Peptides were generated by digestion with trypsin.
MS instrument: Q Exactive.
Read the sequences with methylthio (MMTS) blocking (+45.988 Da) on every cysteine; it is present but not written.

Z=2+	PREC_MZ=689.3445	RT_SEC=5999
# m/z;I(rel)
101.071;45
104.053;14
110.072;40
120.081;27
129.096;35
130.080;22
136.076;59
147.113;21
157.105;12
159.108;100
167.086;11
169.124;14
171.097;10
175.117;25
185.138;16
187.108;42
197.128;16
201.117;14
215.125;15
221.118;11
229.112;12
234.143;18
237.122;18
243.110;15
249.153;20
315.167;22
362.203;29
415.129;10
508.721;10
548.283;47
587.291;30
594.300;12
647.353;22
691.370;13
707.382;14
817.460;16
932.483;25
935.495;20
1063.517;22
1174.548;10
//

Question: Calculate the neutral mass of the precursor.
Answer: (m/z − 1.00728) × 2 = 1376.674 Da.

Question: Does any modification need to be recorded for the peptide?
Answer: No, none.

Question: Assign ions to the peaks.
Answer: {"548.283": "y_5", "101.071": "imm Q", "187.108": "b_2", "587.291": "y_11-H2O^2", "362.203": "y_4", "932.483": "y_9", "315.167": "b_3", "647.353": "y_6", "1063.517": "y_10", "147.113": "y_1", "234.143": "y_2", "817.460": "y_8", "104.053": "imm M", "1174.548": "y_11-NH3"}

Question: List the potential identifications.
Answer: SVQMDGLVWGASK (confidence 0.99)

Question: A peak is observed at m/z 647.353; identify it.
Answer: It is y_6 at m/z 647.353: the last 6 residues (VWGASK), charge 1+.

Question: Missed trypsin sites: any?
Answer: Missed sites: 0.

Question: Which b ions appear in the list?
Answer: b2 and b3.

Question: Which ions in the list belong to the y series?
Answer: y1, y2, y4, y5, y6, y8, y9 and y10.